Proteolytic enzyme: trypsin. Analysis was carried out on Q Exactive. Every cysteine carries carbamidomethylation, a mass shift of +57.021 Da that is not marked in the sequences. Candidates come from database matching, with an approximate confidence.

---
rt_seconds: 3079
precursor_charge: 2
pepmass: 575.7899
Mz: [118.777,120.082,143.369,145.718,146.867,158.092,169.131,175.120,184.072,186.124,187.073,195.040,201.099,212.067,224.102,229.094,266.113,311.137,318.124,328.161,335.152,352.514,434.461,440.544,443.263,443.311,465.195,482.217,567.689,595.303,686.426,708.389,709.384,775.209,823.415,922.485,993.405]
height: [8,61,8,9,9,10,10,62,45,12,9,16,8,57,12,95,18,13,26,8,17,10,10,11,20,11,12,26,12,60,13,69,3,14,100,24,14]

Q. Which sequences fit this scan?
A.
#1 NNVDILFCR (high, 99%)

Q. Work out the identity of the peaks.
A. Imm-F 120.082, y1-NH3 158.092, y1 175.120, a2 201.099, b2-NH3 212.067, b2 229.094, b3-NH3 311.137, y2-NH3 318.124, b3 328.161, y2 335.152, y3-NH3 465.195, y3 482.217, y4 595.303, y5 708.389, y6 823.415, y7 922.485

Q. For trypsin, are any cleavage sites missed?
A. It has none.